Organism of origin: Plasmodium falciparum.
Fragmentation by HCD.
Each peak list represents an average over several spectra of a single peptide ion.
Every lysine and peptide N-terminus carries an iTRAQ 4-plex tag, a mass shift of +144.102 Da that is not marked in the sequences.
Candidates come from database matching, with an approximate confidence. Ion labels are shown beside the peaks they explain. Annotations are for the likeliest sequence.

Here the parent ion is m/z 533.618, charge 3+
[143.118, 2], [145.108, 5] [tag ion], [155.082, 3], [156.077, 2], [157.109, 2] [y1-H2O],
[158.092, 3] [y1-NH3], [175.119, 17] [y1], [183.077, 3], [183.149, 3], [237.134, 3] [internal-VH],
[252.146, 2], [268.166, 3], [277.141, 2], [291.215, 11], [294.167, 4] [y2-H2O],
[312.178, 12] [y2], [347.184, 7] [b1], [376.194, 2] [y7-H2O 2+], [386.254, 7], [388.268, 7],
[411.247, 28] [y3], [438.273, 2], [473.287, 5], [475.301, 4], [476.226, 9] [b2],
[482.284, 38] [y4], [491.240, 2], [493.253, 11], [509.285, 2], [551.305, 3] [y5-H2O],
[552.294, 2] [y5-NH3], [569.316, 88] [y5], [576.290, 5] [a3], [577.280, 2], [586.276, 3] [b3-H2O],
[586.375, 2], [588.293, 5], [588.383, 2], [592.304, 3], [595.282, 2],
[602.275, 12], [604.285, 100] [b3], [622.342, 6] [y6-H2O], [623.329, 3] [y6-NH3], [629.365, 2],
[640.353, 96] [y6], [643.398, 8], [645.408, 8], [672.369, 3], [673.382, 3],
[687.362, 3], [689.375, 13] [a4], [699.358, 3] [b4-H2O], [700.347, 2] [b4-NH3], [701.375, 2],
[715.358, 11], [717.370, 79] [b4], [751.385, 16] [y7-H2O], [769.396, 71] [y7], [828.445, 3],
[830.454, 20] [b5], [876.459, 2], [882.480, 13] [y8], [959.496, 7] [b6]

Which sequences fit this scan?
W[Oxidation]EQLLEASAVHR 0.99

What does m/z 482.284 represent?
m/z 482.284 is y4: the last 4 residues (AVHR), charge 1+.

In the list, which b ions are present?
b1, b2, b3, b4, b5 and b6.